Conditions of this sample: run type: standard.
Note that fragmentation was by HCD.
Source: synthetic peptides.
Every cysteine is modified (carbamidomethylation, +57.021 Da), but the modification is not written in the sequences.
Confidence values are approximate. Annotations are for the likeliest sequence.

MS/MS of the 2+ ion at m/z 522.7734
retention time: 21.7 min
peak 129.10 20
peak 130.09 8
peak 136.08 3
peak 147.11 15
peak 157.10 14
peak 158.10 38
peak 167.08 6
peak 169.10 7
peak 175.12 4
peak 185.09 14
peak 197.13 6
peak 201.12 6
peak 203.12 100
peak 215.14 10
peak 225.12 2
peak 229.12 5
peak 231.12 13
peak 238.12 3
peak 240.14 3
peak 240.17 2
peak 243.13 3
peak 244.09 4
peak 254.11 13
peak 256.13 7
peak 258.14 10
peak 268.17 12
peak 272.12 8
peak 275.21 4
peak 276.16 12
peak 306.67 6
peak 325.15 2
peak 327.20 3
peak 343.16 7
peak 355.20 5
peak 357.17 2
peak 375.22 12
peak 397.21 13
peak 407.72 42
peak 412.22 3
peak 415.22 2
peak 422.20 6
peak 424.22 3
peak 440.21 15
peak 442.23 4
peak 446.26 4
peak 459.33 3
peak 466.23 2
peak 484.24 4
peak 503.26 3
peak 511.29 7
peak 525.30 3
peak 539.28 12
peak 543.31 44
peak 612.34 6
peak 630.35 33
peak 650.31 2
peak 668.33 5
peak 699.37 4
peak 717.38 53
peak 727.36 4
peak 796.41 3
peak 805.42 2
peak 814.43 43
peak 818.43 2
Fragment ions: 203.12: a2; 717.38: y7; 543.31: y5; 814.43: y8; 407.72: y8^2; 630.35: y6; 129.10: y1-H2O; 440.21: int(PSSPA); 147.11: y1; 185.09: int(PS); 157.10: int(PS-CO); 397.21: int(PAVE); 231.12: b2; 254.11: int(PSS-H2O); 268.17: int(PAV); 276.16: y2; 375.22: y3; 539.28: int(PSSPAV); 258.14: y2-H2O; 272.12: int(PSS); 130.09: y1-NH3; 343.16: int(SSPA); 256.13: int(SPA); 169.10: int(PA); 167.08: int(PS-H2O); 201.12: int(VE-CO); 306.67: y6-H2O^2; 197.13: int(VP); 612.34: y6-H2O; 355.20: int(SPAV); 229.12: int(VE); 699.37: y7-H2O; 446.26: y4; 525.30: y5-H2O; 796.41: y8-H2O; 238.12: int(SPA-H2O)
Candidates:
#1 MVPSSPAVEK: 99%
Molecular formula: C45H77N11O15S
Calculated mass: 1043.5321 Da
Mass error: +0.1 ppm
Intensity explained: 81%
Bond coverage: 8 of 9
Residues the ladder does not order: M1-V2